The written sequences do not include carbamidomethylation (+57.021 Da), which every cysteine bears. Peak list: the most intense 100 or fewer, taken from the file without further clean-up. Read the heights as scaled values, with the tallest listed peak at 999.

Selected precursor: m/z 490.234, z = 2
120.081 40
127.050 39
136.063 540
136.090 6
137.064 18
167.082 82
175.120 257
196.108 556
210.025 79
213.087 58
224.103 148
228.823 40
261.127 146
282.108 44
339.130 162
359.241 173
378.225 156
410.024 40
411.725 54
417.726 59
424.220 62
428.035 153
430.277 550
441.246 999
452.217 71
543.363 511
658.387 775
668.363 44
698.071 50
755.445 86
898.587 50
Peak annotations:
* 175.120 = y1
* 359.241 = y3
* 430.277 = y4
* 543.363 = y5
* 658.387 = y6
* 755.445 = y7
* 378.225 = y7++
* 127.050 = b2-H3PO4
* 224.103 = b3-H3PO4
* 339.130 = b4-H3PO4
* 452.217 = b5-H3PO4
* 441.246 = prec-H3PO4++
* 213.087 = int PD
Putative IDs:
#1 GS[Phospho]PDLAALR (confidence 0.99)
Chemical formula: C38H67N12O16P
Calculated mass: 978.4536 Da
Protein match: Probable ribonuclease ZC3H12D (ZC3H12D, A2A288)
Taxon: Homo sapiens
Precursor neutral mass: 978.453 Da
Residues the ladder does not order: G1-S2, A7-L8

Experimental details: Organism(s): Homo sapiens. Experimental condition: strain: Nalm-6; material: leukaemia cells isolated from co-culture; health: acute lymphoblastic leukaemia; medium: RPMI 1640 with 10% FBS; extract: phosphopeptides (TiO2 enrichment). The proteins were cleaved with trypsin. The instrument used was Q Exactive.